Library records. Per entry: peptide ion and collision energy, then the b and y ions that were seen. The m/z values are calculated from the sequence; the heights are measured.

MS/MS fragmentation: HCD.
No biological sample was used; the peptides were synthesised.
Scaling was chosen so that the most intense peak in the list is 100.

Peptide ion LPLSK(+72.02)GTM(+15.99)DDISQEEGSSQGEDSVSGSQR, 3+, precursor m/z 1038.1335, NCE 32
175.119, 22 "y1";
211.144, 5 "b2";
303.178, 5 "y2";
324.228, 1 "b3";
390.210, 11 "y3";
411.260, 3 "b4";
447.231, 21 "y4";
534.263, 61 "y5";
611.376, 15 "b5";
633.331, 17 "y6";
668.398, 4 "b6";
673.829, 2 "b12++";
720.363, 16 "y7";
737.858, 11 "b13++";
835.390, 21 "y8";
866.901, 4 "b15++";
964.433, 18 "y9";
1021.454, 100 "y10";
1031.508, 3 "b9";
1146.535, 18 "b10";
1149.513, 14 "y11";
1236.545, 5 "y12";
1259.619, 12 "b11";
1323.577, 10 "y13";
1380.599, 8 "y14";
1474.709, 1 "b13";
1603.752, 6 "b14"

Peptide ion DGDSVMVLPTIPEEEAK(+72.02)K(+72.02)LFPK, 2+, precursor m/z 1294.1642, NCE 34
147.113, 20 "y1";
173.056, 16 "b2";
244.166, 28 "y2";
288.083, 28 "b3";
375.115, 35 "b4";
391.234, 21 "y3";
474.183, 42 "b5";
504.318, 18 "y4";
605.224, 78 "b6";
704.292, 39 "b7";
704.434, 35 "y5";
817.376, 12 "b8";
904.550, 18 "y6";
1104.630, 10 "y8";
1233.672, 10 "y9";
1362.715, 11 "y10";
1459.768, 100 "y11";
1673.900, 9 "y13";
1770.952, 96 "y14";
1884.036, 17 "y15"

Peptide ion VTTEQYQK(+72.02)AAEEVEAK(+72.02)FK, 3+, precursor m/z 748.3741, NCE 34
147.113, 47 "y1";
201.123, 100 "b2";
294.181, 8 "y2";
302.171, 3 "b3";
494.297, 7 "y3";
525.759, 7 "b8++";
565.334, 8 "y4";
694.377, 12 "y5";
793.445, 5 "y6";
850.394, 16 "b7";
906.954, 18 "y14++";
922.488, 7 "y7";
1022.000, 79 "y16++";
1051.531, 8 "y8";
1122.568, 8 "y9";
1193.605, 4 "y10"

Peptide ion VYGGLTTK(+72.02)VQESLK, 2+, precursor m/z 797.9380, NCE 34
147.113, 28 "y1";
260.197, 12 "y2";
263.139, 33 "b2";
320.160, 11 "b3";
347.229, 30 "y3";
377.182, 16 "b4";
452.261, 2 "y7++";
476.271, 22 "y4";
490.266, 4 "b5";
502.785, 3 "y8++";
604.330, 52 "y5";
703.398, 57 "y6";
903.515, 43 "y7";
1004.562, 59 "y8";
1105.610, 100 "y9";
1218.694, 9 "y10";
1275.715, 18 "y11";
1332.737, 69 "y12";
1335.679, 3 "b12";
1495.800, 5 "y13"

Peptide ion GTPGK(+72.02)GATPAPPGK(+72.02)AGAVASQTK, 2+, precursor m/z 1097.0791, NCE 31
147.113, 8 "y1";
159.076, 11 "b2";
248.160, 8 "y2";
463.251, 6 "y4";
513.267, 25 "b5";
534.288, 8 "y5";
641.325, 5 "b7";
704.394, 6 "y7";
726.396, 1 "y15++";
742.373, 39 "b8";
761.415, 12 "y8";
832.452, 18 "y9";
910.463, 24 "b10";
1007.516, 4 "b11";
1018.045, 8 "y21++";
1089.590, 3 "y11";
1161.590, 5 "b13";
1186.643, 16 "y12";
1283.695, 100 "y13";
1432.743, 13 "b15";
1451.785, 72 "y15";
1552.833, 29 "y16";
1680.891, 11 "y18"

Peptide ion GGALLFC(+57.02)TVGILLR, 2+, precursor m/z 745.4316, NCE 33
115.050, 3 "b2";
175.119, 21 "y1";
186.087, 21 "b3";
288.203, 8 "y2";
299.171, 34 "b4";
401.287, 10 "y3";
412.255, 8 "b5";
514.371, 4 "y4";
571.393, 19 "y5";
670.461, 9 "y6";
771.509, 23 "y7";
931.539, 52 "y8";
1078.608, 100 "y9";
1191.692, 38 "y10";
1304.776, 2 "y11"

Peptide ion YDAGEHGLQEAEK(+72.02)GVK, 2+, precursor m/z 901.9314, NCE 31
147.113, 70 "y1";
246.181, 26 "y2";
279.098, 30 "b2";
303.203, 53 "y3";
350.135, 13 "b3";
407.156, 4 "b4";
486.215, 7 "b9++";
503.319, 54 "y4";
536.199, 14 "b5";
550.736, 4 "b10++";
586.254, 1 "b11++";
632.361, 17 "y5";
634.336, 83 "y11++";
673.258, 22 "b6";
698.857, 7 "y12++";
703.398, 26 "y6";
727.368, 29 "y13++";
730.279, 21 "b7";
750.834, 2 "b13++";
762.886, 100 "y14++";
779.344, 5 "b14++";
820.400, 8 "y15++";
832.441, 21 "y7";
843.363, 32 "b8";
960.500, 42 "y8";
971.422, 19 "b9";
1073.584, 12 "y9";
1100.464, 24 "b10";
1130.605, 74 "y10";
1171.501, 23 "b11";
1267.664, 32 "y11";
1300.544, 22 "b12";
1396.707, 1 "y12";
1453.728, 2 "y13";
1500.660, 11 "b13";
1524.765, 1 "y14";
1557.682, 12 "b14";
1656.750, 9 "b15"

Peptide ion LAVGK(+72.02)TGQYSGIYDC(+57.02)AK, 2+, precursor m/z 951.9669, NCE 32
147.113, 19 "y1";
185.128, 100 "b2";
218.150, 14 "y2";
284.197, 16 "b3";
341.218, 11 "b4";
493.208, 2 "y4";
539.282, 1 "b10++";
541.334, 7 "b5";
602.769, 2 "y10++";
642.382, 9 "b6";
769.355, 1 "y6";
781.861, 2 "y13++";
826.376, 6 "y7";
827.462, 6 "b8";
843.396, 1 "b15++";
913.408, 1 "y8";
990.525, 3 "b9";
1077.557, 2 "b10";
1134.579, 4 "b11";
1247.663, 1 "b12";
1261.552, 11 "y11";
1525.753, 1 "b14";
1562.716, 1 "y13";
1619.737, 12 "y14"